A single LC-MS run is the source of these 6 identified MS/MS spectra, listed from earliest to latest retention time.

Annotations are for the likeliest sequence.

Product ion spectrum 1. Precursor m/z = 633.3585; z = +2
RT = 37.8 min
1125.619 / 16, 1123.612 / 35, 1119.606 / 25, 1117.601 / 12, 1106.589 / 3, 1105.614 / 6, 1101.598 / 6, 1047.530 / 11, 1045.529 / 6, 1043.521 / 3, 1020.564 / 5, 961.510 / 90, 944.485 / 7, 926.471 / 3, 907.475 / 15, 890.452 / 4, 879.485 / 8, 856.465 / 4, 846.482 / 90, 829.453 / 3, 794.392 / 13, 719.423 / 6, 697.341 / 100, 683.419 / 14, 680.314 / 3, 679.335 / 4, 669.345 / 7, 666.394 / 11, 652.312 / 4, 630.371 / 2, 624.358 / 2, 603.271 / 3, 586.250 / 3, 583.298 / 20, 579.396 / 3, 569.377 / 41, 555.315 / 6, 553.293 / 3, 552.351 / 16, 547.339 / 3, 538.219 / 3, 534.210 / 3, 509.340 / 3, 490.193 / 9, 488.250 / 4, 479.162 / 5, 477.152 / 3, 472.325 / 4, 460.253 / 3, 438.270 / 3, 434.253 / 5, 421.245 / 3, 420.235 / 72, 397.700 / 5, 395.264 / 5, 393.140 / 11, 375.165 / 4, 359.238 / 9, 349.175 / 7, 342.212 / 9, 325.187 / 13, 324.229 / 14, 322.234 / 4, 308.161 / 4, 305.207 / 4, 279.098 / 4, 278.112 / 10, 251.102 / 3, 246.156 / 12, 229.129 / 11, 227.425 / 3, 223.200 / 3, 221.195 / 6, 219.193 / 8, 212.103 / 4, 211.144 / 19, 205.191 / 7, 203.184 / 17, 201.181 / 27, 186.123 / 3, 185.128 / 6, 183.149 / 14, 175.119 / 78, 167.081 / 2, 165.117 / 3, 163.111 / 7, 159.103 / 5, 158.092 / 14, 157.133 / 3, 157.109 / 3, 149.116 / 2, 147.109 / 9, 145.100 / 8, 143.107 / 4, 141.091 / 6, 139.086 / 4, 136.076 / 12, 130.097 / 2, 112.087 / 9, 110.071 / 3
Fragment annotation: 112.087 (imm. R-NH3); 136.076 (imm. Y); 157.109 (y1-H2O); 157.133 (internal-LA-CO); 158.092 (y1-NH3); 175.119 (y1); 183.149 (internal-PL-CO); 185.128 (internal-LA); 211.144 (internal-PL); 212.103 (internal-NP); 229.129 (y2-NH3); 246.156 (y2); 278.112 (internal-YN); 324.229 (internal-PLL); 325.187 (internal-NPL); 342.212 (y6(2+)); 359.238 (y3); 375.165 (internal-YNP); 395.264 (internal-PLLA); 420.235 (b1); 438.270 (internal-NPLL); 472.325 (y4); 488.250 (internal-YNPL); 552.351 (y5-NH3); 555.315 (a2); 569.377 (y5); 583.298 (b2); 624.358 (p-H2O(2+)); 666.394 (y6-NH3); 669.345 (a3); 679.335 (b3-H2O); 680.314 (b3-NH3); 683.419 (y6); 697.341 (b3); 794.392 (b4); 829.453 (y7-NH3); 846.482 (y7); 879.485 (a5); 890.452 (b5-NH3); 907.475 (b5); 1020.564 (b6)
Candidates, best first:
1. [iTRAQ8plex]-DYNPLLAR [0.99]
Elemental formula: C50[13C]7H92N15[15N]O16

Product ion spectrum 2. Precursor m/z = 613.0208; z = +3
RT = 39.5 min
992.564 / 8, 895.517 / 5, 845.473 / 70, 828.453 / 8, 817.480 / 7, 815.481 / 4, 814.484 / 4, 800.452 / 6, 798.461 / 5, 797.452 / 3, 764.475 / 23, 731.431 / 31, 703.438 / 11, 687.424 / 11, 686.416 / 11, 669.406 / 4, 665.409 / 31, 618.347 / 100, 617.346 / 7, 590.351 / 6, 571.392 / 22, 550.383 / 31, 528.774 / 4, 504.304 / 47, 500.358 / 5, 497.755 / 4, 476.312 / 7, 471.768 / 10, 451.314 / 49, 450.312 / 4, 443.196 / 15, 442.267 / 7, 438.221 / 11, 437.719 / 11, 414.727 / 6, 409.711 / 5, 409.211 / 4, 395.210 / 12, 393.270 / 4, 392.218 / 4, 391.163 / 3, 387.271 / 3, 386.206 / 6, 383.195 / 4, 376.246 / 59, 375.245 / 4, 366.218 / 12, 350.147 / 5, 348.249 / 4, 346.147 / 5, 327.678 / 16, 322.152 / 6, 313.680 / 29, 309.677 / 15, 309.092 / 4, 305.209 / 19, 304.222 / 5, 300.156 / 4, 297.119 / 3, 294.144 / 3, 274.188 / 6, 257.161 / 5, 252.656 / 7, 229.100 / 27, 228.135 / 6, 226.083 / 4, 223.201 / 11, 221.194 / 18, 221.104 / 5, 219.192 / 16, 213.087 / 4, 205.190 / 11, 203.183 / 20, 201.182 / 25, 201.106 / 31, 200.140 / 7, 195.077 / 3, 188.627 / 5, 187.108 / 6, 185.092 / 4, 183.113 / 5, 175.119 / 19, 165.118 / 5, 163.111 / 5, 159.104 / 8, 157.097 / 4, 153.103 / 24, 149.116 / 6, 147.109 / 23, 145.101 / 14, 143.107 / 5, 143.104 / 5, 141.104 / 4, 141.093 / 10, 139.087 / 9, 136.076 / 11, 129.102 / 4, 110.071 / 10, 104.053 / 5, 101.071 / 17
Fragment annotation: 101.071 (imm. Q); 104.053 (imm. M); 305.209 (intact tag); 348.249 (a1); 376.246 (b1); 451.314 (y1); 476.312 (a2); 504.304 (b2); 550.383 (y2); 590.351 (a3); 618.347 (b3); 665.409 (y3); 703.438 (a4); 731.431 (b4); 764.475 (y4); 817.480 (a5); 828.453 (b5-NH3); 845.473 (b5); 895.517 (y5); 992.564 (y6)
Candidates, best first:
1. [iTRAQ8plex]-AQNLNPMVDVK[iTRAQ8plex] [0.99]
Elemental formula: C66[13C]14H137N21[15N]2O23S

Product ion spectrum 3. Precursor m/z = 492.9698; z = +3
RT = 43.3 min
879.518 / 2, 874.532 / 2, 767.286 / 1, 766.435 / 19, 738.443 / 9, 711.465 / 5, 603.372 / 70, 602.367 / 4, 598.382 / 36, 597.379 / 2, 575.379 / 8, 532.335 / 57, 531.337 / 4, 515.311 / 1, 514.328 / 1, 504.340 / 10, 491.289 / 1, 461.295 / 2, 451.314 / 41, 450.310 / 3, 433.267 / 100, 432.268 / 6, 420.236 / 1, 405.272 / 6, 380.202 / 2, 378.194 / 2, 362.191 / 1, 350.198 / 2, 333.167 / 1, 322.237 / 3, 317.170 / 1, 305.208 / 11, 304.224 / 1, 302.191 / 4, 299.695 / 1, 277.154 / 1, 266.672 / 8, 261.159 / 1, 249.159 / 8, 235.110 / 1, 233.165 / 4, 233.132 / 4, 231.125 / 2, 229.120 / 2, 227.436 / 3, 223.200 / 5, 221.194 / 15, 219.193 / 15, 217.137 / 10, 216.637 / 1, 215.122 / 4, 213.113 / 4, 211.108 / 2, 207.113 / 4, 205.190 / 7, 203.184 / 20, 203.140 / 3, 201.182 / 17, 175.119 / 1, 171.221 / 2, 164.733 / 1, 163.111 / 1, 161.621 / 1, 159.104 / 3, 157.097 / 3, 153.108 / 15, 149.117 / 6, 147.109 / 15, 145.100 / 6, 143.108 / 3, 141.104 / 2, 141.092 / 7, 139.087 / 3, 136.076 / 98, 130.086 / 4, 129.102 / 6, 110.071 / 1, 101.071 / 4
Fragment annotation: 101.071 (imm. Q); 136.076 (imm. Y); 233.165 (internal-IF-CO); 249.159 (internal-YI-CO); 261.159 (internal-IF); 277.154 (internal-YI); 299.695 (y2(2+)); 305.208 (intact tag); 405.272 (a1); 433.267 (b1); 451.314 (y1); 504.340 (a2); 514.328 (b2-H2O); 515.311 (b2-NH3); 532.335 (b2); 575.379 (a3); 598.382 (y2); 603.372 (b3); 711.465 (y3); 738.443 (a4); 766.435 (b4); 874.532 (y4); 879.518 (b5)
Candidates, best first:
1. [iTRAQ8plex]-QVAYIFK[iTRAQ8plex] [0.99]
Elemental formula: C57[13C]14H113N15[15N]2O16

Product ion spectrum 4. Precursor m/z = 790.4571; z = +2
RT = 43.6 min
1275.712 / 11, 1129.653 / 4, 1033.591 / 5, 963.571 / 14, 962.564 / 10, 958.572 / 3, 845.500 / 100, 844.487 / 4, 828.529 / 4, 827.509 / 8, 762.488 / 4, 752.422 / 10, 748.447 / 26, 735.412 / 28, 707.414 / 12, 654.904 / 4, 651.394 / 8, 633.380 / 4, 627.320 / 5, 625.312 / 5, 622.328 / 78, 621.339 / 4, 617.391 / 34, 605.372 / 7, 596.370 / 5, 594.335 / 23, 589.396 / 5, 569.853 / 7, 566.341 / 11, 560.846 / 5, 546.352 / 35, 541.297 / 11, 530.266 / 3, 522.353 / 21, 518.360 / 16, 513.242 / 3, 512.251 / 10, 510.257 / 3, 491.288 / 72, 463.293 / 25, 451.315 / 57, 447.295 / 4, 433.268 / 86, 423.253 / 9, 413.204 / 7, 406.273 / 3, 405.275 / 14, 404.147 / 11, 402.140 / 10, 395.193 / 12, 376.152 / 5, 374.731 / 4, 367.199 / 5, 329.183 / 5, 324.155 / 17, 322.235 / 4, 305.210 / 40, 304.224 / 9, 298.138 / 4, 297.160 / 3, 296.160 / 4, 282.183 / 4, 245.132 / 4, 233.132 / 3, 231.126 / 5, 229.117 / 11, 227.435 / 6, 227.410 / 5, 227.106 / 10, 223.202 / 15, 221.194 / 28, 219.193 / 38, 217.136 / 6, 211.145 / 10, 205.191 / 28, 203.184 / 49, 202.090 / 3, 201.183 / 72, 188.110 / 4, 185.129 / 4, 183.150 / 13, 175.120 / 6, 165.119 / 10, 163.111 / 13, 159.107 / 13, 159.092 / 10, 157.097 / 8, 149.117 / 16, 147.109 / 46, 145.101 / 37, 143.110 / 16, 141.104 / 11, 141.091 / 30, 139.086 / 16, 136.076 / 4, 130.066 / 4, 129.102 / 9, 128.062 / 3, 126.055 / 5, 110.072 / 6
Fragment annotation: 159.092 (imm. W); 298.138 (internal-PEA); 305.210 (intact tag); 324.155 (internal-PPE); 374.731 (y4(2+)); 395.193 (internal-PPEA); 423.253 (y5(2+)); 451.315 (y1); 463.293 (a1); 491.288 (b1); 522.353 (y2); 594.335 (a2); 622.328 (b2); 633.380 (y3-H2O); 651.394 (y3); 707.414 (a3); 735.412 (b3); 748.447 (y4); 845.500 (y5); 958.572 (y6)
Candidates, best first:
1. [iTRAQ8plex]-WMIPPEAK[iTRAQ8plex] [0.99]
Elemental formula: C60[13C]14H118N16[15N]2O17S
Protein match: Isocitrate dehydrogenase [NAD] subunit, mitochondrial (IDH3A, A0A8C2QX64)

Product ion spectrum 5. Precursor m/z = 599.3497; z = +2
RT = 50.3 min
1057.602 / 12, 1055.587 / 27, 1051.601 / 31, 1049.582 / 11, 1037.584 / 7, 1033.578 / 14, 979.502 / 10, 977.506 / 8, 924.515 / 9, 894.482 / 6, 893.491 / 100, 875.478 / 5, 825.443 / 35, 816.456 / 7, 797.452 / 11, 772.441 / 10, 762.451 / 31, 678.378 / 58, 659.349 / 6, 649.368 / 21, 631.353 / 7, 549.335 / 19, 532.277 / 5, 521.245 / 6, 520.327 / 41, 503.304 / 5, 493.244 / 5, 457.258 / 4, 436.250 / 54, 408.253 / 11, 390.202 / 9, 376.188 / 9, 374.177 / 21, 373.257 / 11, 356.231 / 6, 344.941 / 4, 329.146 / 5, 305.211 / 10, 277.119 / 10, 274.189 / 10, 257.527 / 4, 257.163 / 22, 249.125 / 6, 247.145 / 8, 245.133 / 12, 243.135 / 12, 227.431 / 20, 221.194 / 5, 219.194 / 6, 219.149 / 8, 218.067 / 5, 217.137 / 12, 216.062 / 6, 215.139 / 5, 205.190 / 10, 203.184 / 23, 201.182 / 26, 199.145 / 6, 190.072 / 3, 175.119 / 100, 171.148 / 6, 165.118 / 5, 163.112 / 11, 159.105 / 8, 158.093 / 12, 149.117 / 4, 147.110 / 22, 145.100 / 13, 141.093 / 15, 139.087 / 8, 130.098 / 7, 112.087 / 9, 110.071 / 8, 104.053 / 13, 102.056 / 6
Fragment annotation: 102.056 (imm. E); 104.053 (imm. M); 112.087 (imm. R-NH3); 158.093 (y1-NH3); 171.148 (internal-VV-CO); 175.119 (y1); 199.145 (internal-VV); 215.139 (internal-IE-CO); 219.149 (internal-FV-CO); 243.135 (internal-IE); 247.145 (internal-FV); 249.125 (internal-EF-CO); 257.163 (y2-NH3); 274.189 (y2); 277.119 (internal-EF); 305.211 (intact tag); 356.231 (y3-NH3); 373.257 (y3); 376.188 (internal-EFV); 390.202 (internal-IEF); 408.253 (a1); 436.250 (b1); 503.304 (y4-NH3); 520.327 (y4); 549.335 (b2); 631.353 (y5-H2O); 649.368 (y5); 678.378 (b3); 762.451 (y6); 797.452 (a4); 825.443 (b4); 924.515 (b5)
Candidates, best first:
1. [iTRAQ8plex]-MIEFVVR [0.99]
Elemental formula: C48[13C]7H92N13[15N]O13S

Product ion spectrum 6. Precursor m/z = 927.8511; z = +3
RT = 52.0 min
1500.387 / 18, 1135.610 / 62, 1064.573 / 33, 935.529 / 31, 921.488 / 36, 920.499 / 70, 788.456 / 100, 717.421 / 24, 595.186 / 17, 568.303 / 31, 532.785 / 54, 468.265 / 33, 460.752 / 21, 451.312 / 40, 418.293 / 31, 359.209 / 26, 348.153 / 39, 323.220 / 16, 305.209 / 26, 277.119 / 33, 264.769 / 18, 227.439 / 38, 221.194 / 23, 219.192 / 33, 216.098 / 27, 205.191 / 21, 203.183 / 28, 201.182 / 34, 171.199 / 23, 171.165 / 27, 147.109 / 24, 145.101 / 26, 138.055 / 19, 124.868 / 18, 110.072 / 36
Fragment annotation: 348.153 (internal-AFE); 418.293 (b1); 451.312 (y1); 460.752 (y5(2+)); 717.421 (b4); 788.456 (b5); 920.499 (y5); 935.529 (b6); 1064.573 (b7); 1135.610 (b8)
Candidates, best first:
1. [iTRAQ8plex]-INNAAFEAVVVTNTIPQEDK[iTRAQ8plex] [0.90]
Elemental formula: C109[13C]14H201N31[15N]2O39

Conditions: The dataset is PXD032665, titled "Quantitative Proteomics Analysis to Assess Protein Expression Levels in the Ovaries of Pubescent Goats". This one is from Capra hircus. The protease used was trypsin. Instrument | Q Exactive HF.